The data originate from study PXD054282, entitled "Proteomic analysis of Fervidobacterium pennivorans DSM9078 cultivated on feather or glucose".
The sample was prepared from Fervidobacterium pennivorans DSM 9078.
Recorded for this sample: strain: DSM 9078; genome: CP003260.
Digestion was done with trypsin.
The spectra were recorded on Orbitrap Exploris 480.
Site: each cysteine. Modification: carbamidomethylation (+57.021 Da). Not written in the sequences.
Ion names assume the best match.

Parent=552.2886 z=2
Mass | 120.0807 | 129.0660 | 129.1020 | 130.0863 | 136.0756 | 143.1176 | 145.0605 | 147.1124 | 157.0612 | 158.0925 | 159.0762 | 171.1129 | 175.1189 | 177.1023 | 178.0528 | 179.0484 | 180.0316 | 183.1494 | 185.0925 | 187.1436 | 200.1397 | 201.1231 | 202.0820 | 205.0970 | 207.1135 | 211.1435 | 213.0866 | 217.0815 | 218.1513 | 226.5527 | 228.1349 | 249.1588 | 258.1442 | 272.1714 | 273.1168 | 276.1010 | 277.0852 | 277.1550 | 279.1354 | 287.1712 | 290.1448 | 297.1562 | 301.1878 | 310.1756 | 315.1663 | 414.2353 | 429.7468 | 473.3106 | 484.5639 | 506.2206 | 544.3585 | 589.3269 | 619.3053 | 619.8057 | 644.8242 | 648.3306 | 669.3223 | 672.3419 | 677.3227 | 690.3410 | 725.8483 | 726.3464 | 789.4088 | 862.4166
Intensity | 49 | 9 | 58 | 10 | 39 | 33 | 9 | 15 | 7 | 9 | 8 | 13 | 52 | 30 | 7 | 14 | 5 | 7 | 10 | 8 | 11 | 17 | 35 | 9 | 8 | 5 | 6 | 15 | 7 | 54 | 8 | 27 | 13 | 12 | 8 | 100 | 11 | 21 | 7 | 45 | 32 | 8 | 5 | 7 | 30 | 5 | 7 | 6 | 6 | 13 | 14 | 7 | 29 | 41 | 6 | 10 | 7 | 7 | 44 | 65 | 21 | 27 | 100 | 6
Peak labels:
789.4088	y7
690.3410	y6
175.1189	y1
287.1712	a4
202.0820	b3
290.1448	y2
315.1663	b4
619.3053	y5
506.2206	y4
145.0605	b2
158.0925	y1-NH3
273.1168	y2-NH3
297.1562	b4-H2O
228.1349	internal-GGI
414.2353	b5
Leading candidate: SGGIVAITDDR
Probability correct: 99%
PTMs: none; Elemental formula: C45H78N14O18; Calculated monoisotopic mass: 1102.5619 Da; Precursor mass error: +0.7 ppm; Intensity explained: 34%; Bond coverage: 8 of 10; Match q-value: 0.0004; Protein match: NADH:ubiquinone oxidoreductase, NADH-binding (51 kD) subunit (Ferpe_0861, H9UBT2); Protein positions: 464-474; Organism: Fervidobacterium pennivorans; Precursor neutral mass: 1102.563 Da; Residues the ladder does not order: S1-G2, T8-D9